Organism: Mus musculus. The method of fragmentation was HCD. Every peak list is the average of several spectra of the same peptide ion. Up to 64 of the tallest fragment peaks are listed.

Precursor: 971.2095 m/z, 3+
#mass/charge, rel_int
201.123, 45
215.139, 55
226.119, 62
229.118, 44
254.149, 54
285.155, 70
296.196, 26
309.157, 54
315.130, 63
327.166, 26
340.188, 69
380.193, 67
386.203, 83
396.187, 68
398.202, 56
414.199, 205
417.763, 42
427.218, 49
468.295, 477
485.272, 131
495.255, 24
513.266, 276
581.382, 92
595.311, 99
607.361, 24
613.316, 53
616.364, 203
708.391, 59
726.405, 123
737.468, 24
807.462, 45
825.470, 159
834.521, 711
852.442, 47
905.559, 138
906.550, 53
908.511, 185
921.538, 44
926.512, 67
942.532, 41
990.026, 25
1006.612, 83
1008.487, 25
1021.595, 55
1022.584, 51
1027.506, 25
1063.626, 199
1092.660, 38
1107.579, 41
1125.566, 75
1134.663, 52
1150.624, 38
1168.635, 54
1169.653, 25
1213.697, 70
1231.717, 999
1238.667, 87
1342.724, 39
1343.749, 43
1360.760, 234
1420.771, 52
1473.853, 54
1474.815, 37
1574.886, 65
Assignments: y4 = 468.295, y5 = 581.382, y7 = 737.468, y8 = 834.521, y8++ = 417.763, y9 = 905.559, y10 = 1006.612, y11 = 1063.626, y12 = 1134.663, y13 = 1231.717, y13++ = 616.364, y14 = 1360.760, y15 = 1473.853, y16 = 1574.886, b2 = 229.118, b5 = 414.199, b6 = 513.266, b9 = 852.442, b12 = 1125.566, b13 = 1238.667, y13-H2O = 1213.697, y13-H2O++ = 607.361, y14-NH3 = 1343.749, y21-H2O++ = 1021.595, b5-H2O = 396.187, b6-H2O = 495.255, b11-H2O = 1008.487, b12-H2O = 1107.579, b15-H2O = 1420.771, a2 = 201.123, a5 = 386.203, a6 = 485.272, TI internal = 215.139, PAG internal = 226.119, PGV internal = 254.149, GGAV internal = 285.155, EGGA internal = 315.130, PAGT internal = 327.166, PLE internal = 340.188, PAGTA internal = 398.202, PLES internal = 427.218, PLESSV internal = 613.316, y9 isotope = 906.550
Proposed sequence: VEGGAVPLESSVLVTIEPAGTAPGVIPPVR - 0.99
Explained intensity: 81%
Order not fixed by the main ion series: V1-E2, G3-A5, P7-E9, S10-V12, G24-V25, P27-R30